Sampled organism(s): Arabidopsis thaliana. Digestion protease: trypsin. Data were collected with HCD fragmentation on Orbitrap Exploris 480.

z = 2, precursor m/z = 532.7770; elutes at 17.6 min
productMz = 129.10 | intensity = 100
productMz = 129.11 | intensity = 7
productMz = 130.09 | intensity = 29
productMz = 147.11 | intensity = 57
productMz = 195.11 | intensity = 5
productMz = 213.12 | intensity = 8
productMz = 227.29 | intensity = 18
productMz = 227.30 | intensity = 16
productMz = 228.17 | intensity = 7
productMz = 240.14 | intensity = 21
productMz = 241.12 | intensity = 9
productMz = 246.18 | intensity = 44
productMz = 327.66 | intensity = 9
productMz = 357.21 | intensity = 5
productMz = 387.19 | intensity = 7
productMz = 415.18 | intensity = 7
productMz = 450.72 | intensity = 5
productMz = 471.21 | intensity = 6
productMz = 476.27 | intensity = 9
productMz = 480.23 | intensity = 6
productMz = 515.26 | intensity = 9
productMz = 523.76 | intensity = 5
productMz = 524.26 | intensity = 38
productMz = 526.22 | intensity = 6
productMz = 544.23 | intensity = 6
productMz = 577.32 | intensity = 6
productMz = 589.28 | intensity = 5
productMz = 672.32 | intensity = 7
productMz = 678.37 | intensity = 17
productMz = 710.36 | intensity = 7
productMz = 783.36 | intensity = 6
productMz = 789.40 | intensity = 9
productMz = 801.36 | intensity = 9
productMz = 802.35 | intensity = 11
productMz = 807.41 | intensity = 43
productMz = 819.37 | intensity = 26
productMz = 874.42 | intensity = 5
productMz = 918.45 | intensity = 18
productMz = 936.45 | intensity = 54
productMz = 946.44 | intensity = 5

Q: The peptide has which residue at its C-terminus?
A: That is lysine (K).

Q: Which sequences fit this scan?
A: KEETTTEVK, probability 0.99

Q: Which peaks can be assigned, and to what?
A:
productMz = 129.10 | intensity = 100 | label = y1-H2O+
productMz = 129.11 | intensity = 7 | label = ?
productMz = 130.09 | intensity = 29 | label = y1-NH3+
productMz = 147.11 | intensity = 57 | label = y1+
productMz = 195.11 | intensity = 5 | label = ?
productMz = 213.12 | intensity = 8 | label = ?
productMz = 227.29 | intensity = 18 | label = ?
productMz = 227.30 | intensity = 16 | label = ?
productMz = 228.17 | intensity = 7 | label = y2-H2O+
productMz = 240.14 | intensity = 21 | label = b2-H2O+
productMz = 241.12 | intensity = 9 | label = b2-NH3+
productMz = 246.18 | intensity = 44 | label = y2+
productMz = 327.66 | intensity = 9 | label = ?
productMz = 357.21 | intensity = 5 | label = y3-H2O+
productMz = 387.19 | intensity = 7 | label = b3+
productMz = 415.18 | intensity = 7 | label = ?
productMz = 450.72 | intensity = 5 | label = b8-H2O++
productMz = 471.21 | intensity = 6 | label = b4-NH3+
productMz = 476.27 | intensity = 9 | label = y4+
productMz = 480.23 | intensity = 6 | label = ?
productMz = 515.26 | intensity = 9 | label = ?
productMz = 523.76 | intensity = 5 | label = ?
productMz = 524.26 | intensity = 38 | label = parent-NH3++
productMz = 526.22 | intensity = 6 | label = ?
productMz = 544.23 | intensity = 6 | label = ?
productMz = 577.32 | intensity = 6 | label = y5+
productMz = 589.28 | intensity = 5 | label = b5+
productMz = 672.32 | intensity = 7 | label = b6-H2O+
productMz = 678.37 | intensity = 17 | label = y6+
productMz = 710.36 | intensity = 7 | label = ?
productMz = 783.36 | intensity = 6 | label = ?
productMz = 789.40 | intensity = 9 | label = y7-H2O+
productMz = 801.36 | intensity = 9 | label = b7-H2O+
productMz = 802.35 | intensity = 11 | label = b7-NH3+
productMz = 807.41 | intensity = 43 | label = y7+
productMz = 819.37 | intensity = 26 | label = b7+
productMz = 874.42 | intensity = 5 | label = ?
productMz = 918.45 | intensity = 18 | label = b8+
productMz = 936.45 | intensity = 54 | label = y8+
productMz = 946.44 | intensity = 5 | label = ?

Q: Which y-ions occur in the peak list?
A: y1, y2, y4, y5, y6, y7 and y8.

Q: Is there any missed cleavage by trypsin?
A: Yes, 1: after K1.